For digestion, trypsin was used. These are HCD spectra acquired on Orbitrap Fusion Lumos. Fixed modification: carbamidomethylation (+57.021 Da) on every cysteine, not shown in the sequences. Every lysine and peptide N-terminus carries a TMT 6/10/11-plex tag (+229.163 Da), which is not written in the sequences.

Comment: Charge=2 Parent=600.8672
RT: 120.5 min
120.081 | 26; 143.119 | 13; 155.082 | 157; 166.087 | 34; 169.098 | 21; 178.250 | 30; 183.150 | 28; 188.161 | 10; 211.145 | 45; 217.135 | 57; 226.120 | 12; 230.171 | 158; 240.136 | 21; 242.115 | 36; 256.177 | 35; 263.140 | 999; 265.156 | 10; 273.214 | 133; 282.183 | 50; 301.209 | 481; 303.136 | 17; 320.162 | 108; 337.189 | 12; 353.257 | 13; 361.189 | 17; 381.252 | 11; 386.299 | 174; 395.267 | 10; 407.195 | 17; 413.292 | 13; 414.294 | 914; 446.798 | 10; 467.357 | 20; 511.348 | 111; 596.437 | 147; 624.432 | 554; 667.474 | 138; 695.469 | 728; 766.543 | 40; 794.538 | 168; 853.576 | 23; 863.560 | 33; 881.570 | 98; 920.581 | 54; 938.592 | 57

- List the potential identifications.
  ALPLAVSGPF (prob. 99%)

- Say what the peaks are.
  263.140 (y2+); 414.294 (b2+); 695.469 (b5+); 624.432 (b4+); 301.209 (b1+); 386.299 (a2+); 794.538 (b6+); 230.171 (cleaved tag); 155.082 (internal GP); 596.437 (a4+); 667.474 (a5+); 273.214 (a1+); 511.348 (b3+); 320.162 (y3+); 881.570 (b7+); 938.592 (b8+); 920.581 (b8-H2O+); 282.183 (internal PLA); 211.145 (internal LP); 766.543 (a6+); 242.115 (internal SGP); 166.087 (y1+); 863.560 (b7-H2O+); 183.150 (internal LP-CO); 120.081 (imm(F)); 853.576 (a7+); 407.195 (y4+); 381.252 (internal PLAV); 395.267 (internal LPLA)